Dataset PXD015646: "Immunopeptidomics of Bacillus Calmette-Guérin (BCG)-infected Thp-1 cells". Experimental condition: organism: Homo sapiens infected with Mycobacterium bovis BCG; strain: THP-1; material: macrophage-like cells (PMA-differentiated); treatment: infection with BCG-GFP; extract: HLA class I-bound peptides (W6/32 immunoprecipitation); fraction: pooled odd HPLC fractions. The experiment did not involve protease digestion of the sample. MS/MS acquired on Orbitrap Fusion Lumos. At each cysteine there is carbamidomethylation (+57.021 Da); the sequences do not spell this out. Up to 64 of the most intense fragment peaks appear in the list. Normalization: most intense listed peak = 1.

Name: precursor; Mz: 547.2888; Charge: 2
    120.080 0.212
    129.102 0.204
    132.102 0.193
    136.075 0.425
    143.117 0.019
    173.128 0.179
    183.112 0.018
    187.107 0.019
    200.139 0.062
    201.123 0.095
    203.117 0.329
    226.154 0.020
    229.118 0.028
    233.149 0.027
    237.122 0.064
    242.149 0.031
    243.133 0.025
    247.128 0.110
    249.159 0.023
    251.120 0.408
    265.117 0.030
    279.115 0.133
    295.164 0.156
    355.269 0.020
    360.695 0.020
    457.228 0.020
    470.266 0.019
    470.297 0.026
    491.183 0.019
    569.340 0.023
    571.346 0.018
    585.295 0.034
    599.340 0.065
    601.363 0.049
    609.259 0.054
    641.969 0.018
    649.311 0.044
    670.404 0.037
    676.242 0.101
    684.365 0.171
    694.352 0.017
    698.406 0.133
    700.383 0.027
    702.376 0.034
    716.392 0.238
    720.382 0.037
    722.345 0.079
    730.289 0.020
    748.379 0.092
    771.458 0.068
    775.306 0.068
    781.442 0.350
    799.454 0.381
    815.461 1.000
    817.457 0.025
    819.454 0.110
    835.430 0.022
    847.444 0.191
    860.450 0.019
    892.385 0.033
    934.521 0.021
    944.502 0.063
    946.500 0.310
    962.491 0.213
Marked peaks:
y1 132.102
y2 247.128
y5 601.363
y6 716.392
y7 815.461
y8 946.500
b2 279.115
b5 649.311
b6 748.379
b7 847.444
y2-H2O 229.118
a2 251.120
a6 720.382
a7 819.454
immonium F 120.080
Top hit: FMVDRVVDL - high, 99%
Modifications: none | Chemical formula: C49H80N12O14S | Monoisotopic mass: 1092.5638 Da | Precursor mass error: -0.7 ppm | Share of listed intensity explained: 44% | Cleavages seen: 8 of 8 | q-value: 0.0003 | Protein: DNA repair protein RAD51 homolog 3 (RAD51C, O43502) | Order taken from the database: none